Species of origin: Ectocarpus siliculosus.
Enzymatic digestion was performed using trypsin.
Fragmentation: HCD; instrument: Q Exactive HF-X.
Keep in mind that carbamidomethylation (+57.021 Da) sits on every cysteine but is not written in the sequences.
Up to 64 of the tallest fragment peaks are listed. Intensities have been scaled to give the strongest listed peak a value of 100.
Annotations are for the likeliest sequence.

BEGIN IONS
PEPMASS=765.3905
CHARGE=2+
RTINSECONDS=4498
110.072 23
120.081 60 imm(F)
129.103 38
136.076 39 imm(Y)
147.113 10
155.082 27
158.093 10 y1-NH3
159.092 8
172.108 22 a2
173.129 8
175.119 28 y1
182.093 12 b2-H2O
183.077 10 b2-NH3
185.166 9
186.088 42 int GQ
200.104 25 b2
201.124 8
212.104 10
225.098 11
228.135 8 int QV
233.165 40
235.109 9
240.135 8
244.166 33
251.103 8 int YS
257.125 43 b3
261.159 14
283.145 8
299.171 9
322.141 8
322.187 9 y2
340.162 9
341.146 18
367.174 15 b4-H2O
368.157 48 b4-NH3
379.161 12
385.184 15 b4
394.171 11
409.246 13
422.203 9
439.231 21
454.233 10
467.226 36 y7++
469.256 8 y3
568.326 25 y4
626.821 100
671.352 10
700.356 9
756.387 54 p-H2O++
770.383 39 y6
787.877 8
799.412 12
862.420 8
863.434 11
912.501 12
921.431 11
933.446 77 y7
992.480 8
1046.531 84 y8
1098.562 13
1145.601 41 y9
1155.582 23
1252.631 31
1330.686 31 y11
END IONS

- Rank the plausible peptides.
  * QAGQVLYSDVFFR: 99%

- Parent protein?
  Arginine/serine-rich splicing factor 6 (Esi_0327_0029, D7FXG5), residues 110 to 122.

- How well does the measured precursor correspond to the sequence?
  -0.6 ppm, based on a calculated m/z of 765.3910.